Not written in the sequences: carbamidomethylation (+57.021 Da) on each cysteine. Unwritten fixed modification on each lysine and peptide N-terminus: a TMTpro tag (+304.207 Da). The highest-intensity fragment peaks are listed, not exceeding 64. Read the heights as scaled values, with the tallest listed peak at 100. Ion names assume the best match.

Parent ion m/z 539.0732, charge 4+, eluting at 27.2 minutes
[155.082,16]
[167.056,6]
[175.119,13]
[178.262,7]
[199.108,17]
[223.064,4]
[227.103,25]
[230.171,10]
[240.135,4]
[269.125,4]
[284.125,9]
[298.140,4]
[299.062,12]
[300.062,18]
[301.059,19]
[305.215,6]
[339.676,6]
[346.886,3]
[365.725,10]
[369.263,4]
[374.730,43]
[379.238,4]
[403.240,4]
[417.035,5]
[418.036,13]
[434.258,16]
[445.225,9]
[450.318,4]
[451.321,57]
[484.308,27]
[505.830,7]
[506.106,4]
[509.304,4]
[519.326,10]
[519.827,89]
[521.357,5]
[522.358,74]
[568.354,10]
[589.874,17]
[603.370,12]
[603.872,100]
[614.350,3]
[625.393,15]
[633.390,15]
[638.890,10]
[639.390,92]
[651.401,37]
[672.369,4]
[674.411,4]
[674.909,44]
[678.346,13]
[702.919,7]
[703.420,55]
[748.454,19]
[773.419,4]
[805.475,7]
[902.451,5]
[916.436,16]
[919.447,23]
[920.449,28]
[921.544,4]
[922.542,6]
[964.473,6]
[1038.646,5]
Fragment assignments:
- 603.872: b6++
- 639.390: b7++
- 519.827: b4++
- 522.358: y2
- 451.321: y1
- 703.420: b9++
- 674.909: b8++
- 374.730: y4++
- 651.401: y3
- 484.308: b3++
- 227.103: int(PE)
- 748.454: y4
- 199.108: int(PE-CO)
- 155.082: int(GP)
- 633.390: y3-H2O
- 365.725: y4-H2O++
- 568.354: b5++
- 284.125: int(GPE)
- 805.475: y5
- 305.215: intact tag
- 1038.646: b4
- 369.263: b1++
- 403.240: y5++
- 298.140: int(EAP)
- 240.135: int(APA)
What it could be:
1. KTEAPAAAGPEAK: 0.99
Calculated monoisotopic mass: 2152.2674 Da
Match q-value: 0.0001
Neutral mass: 2152.264 Da

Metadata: The sample material stems from Mus musculus. Sample details: material: heart. For digestion, trypsin was used. Acquisition details: instrument Orbitrap Fusion Lumos, fragmentation HCD.